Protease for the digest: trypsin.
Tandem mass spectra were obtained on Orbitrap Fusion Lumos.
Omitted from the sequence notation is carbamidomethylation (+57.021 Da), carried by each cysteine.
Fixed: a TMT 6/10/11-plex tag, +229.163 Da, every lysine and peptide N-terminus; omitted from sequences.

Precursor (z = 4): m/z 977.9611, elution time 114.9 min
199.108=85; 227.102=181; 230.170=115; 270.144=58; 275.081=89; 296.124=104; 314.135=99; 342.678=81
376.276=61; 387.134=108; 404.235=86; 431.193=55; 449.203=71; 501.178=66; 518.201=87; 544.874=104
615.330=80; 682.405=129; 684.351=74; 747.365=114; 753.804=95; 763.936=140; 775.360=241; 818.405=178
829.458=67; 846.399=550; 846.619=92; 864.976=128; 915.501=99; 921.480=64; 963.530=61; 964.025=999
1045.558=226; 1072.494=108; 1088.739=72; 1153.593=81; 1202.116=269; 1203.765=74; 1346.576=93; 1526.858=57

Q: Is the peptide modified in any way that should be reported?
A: Modifications to report: none.

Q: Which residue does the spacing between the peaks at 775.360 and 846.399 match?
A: Spacing 71.039 -> alanine (A), residue mass 71.037.

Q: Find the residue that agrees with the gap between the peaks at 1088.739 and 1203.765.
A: Difference 115.026, in line with aspartate (D) (residue mass 115.027).

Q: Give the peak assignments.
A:
199.108  int. PT
227.102  int. PE
230.170  cleaved tag
270.144  int. PTA
275.081  int. NC
296.124  int. PES-H2O
314.135  int. PES
376.276  y1
387.134  int. PEC
404.235  b2
449.203  int. SYPT
501.178  int. PECN
544.874  y5 2+
615.330  b4
682.405  y7 2+
747.365  a5
763.936  y8 2+
775.360  b5
818.405  a6
829.458  y9 2+
846.399  b6
846.619  y3
864.976  y10 2+
915.501  y11 2+
964.025  y12 2+
1045.558  y13 2+
1072.494  b8
1088.739  y5
1153.593  y15 2+
1202.116  y16 2+
1203.765  y6
1346.576  b10
1526.858  y8

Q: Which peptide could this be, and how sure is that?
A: SSPNCAPECNCPESYPTAMYCDELKLK
P(correct): 99%

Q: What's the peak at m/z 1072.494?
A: The m/z 1072.494 peak is b8, meaning the first 8 residues (SSPNCAPE), charge 1+.

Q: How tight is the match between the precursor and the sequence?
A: That is an error of -0.4 ppm, since the calculated m/z is 977.9615.

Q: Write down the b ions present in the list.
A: b2, b4, b5, b6, b8 and b10.

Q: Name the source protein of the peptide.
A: Lumican (LUM, A0ABI7X631), residues 34 to 60.